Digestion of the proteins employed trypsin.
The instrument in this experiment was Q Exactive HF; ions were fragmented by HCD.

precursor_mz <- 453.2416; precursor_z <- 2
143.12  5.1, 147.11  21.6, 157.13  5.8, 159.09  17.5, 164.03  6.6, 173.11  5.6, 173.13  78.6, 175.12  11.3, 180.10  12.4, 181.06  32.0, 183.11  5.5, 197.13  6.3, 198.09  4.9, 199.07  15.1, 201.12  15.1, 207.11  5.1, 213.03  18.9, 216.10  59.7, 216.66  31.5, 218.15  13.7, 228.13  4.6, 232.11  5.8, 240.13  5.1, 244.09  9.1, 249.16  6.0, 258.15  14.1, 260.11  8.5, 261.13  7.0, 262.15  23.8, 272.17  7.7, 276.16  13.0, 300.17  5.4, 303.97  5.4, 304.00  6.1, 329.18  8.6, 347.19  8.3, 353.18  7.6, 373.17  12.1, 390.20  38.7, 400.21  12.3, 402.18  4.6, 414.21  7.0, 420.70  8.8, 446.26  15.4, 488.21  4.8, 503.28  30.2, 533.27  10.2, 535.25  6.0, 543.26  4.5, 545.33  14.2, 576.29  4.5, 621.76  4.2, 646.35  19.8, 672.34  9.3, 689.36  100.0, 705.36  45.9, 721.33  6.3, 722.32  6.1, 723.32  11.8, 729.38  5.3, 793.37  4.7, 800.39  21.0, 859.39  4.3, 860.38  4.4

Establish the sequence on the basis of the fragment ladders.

From precursor m/z 453.2416 and charge 2+, the neutral mass comes to 904.469 Da.

Stepping through the y ions from the C-terminus, beginning from water plus a proton (19.018):
y1 147.11: +128.09 = K
y2 218.15: +71.04 = A
y3 347.19: +129.04 = E
y4 446.26: +99.07 = V
y5 545.33: +99.07 = V
y6 705.36: +160.03 = C(+57.02)
Last y ion to MH+: 200.12 = a gap that fits L/I + S, or T + V (order open)

Partial sequence: [200.12 Da]C[Carbamidomethyl]VVEAK.

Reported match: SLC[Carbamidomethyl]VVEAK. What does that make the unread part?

- SL: calculated 200.116, observed 200.12
Whole peptide: calculated 904.469 Da, measured 904.469.

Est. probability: 99%
Annotated peaks: 147.11 (y1) | 173.13 (a2) | 183.11 (b2-18) | 201.12 (b2) | 218.15 (y2) | 329.18 (y3-18) | 347.19 (y3) | 353.18 (y6(2+)) | 446.26 (y4) | 545.33 (y5) | 705.36 (y6)
Probable co-eluting peptide: SQWLNEK (2+, m/z 452.73): 216.10 (b2) | 276.16 (y2) | 390.20 (y3) | 402.18 (b3) | 503.28 (y4) | 689.36 (y5)